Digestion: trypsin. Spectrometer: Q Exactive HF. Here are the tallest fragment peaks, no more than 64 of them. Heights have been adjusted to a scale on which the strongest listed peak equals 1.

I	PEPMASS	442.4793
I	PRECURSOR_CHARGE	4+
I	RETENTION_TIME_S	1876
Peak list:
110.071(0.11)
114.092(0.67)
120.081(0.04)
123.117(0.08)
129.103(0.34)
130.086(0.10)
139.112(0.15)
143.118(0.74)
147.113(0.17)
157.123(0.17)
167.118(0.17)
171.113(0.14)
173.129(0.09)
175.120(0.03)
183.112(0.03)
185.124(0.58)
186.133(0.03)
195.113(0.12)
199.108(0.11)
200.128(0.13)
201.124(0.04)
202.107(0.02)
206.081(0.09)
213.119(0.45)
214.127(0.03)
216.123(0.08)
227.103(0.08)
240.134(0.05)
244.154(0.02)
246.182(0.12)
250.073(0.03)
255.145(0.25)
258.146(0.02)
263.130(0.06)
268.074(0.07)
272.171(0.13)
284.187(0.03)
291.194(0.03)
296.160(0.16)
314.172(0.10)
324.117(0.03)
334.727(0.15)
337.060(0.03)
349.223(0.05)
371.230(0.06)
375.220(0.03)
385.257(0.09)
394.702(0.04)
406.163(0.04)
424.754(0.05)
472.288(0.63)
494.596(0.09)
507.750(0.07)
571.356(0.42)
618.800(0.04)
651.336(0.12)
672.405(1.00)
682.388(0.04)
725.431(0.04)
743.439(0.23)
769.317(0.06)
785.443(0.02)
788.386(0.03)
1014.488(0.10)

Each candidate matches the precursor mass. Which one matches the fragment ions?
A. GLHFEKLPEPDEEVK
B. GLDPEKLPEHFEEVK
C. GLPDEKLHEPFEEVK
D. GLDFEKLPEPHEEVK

B, peptide GLDPEKLPEHFEEVK. Matched b and y ions per candidate: 4 for A, 9 for B, 7 for C and 5 for D.

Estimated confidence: very strong, 99%
Peaks accounted for: 147.11: y1, 246.18: y2, 375.22: y3, 651.34: y5, 394.70: y6(2+), 1014.49: y8, 507.75: y8(2+), 494.60: y12(3+), 171.11: b2, 129.10: y1-18, 130.09: y1-17, 143.12: a2, 258.15: a3, 371.23: internal-EKL, 406.16: internal-FEE, 769.32: internal-PEHFEE, 110.07: imm H, 120.08: imm F